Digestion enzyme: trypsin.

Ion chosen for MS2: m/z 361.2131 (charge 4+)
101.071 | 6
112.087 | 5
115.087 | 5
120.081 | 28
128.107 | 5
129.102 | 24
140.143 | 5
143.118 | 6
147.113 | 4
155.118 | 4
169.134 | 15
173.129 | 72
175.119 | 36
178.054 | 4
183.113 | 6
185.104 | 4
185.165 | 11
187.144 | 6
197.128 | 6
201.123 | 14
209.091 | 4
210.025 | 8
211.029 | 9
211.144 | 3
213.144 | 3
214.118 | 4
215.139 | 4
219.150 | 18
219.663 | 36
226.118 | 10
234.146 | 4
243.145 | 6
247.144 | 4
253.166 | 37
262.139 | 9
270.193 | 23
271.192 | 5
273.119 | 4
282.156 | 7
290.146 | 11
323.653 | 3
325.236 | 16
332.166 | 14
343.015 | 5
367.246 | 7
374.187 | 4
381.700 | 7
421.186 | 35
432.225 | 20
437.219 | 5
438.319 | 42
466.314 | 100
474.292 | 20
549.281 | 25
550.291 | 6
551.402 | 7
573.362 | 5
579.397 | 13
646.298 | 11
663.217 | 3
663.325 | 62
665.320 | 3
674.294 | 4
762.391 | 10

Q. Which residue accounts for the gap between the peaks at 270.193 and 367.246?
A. The two peaks differ by 97.053; this matches proline (P), residue mass 97.053.

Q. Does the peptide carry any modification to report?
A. Modifications to report: none.

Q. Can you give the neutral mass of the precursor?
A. The neutral mass is 1440.823 Da, from (m/z − 1.00728) × 4.

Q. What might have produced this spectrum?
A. {"IRPVLTVNKMDR": "99%"}

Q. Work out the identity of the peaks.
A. b_4 at 466.314 | int. TV-CO at 173.129 | y_5 at 663.325 | a_4 at 438.319 | b_2-NH3 at 253.166 | y_1 at 175.119 | y_3 at 421.186 | y_4 at 549.281 | b_2 at 270.193 | y_7++ at 432.225 | int. PV-CO at 169.134 | y_5++ at 332.166 | int. TV at 201.123 | b_5 at 579.397 | y_5-NH3 at 646.298 | y_2 at 290.146 | y_6 at 762.391 | b_3 at 367.246 | a_5 at 551.402 | y_6++ at 381.700 | int. NK at 243.145 | int. LT-CO at 187.144 | int. PV at 197.128 | int. TV-H2O at 183.113 | imm. R-NH3 at 112.087 | int. LT at 215.139 | int. NKM at 374.187 | int. VN at 214.118 | y_2-NH3 at 273.119 | y_5-NH3++ at 323.653